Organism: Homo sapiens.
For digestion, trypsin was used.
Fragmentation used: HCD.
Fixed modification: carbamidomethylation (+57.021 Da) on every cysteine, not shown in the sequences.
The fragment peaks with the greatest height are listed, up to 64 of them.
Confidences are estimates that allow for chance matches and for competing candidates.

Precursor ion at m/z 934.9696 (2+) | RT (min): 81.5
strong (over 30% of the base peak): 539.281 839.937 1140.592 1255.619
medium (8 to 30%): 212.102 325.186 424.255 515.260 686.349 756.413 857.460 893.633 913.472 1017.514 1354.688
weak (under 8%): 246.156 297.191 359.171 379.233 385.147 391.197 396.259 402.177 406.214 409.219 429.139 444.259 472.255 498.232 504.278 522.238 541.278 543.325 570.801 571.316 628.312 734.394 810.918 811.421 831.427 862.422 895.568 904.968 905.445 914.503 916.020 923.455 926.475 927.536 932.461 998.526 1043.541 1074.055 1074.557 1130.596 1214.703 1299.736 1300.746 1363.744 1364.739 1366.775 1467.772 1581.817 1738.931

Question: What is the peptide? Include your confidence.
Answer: [Carbamyl]-FPNLVDPWTPHLYAR, 0.99

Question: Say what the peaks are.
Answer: y(9) = 1140.592 | y(10) = 1255.619 | y(14)(2+) = 839.937 | internal PNLVD = 539.281 | internal PNL = 325.186 | y(6) = 756.413 | y(11) = 1354.688 | internal PN = 212.102 | internal PNLV = 424.255 | y(7) = 857.460 | b(4) = 515.260 | y(9)(2+) = 570.801 | b(3) = 402.177 | y(3) = 409.219 | b(3)-NH3 = 385.147 | y(8) = 1043.541 | y(12) = 1467.772 | y(14)-NH3(2+) = 831.427 | y(13) = 1581.817 | b(4)-NH3 = 498.232 | y(2) = 246.156 | y(10)(2+) = 628.312 | y(12)(2+) = 734.394

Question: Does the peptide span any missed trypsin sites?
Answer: None were missed.

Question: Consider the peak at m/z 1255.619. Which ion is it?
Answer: m/z 1255.619 is assigned as y(10), that is, the last 10 residues (DPWTPHLYAR), charge 1+.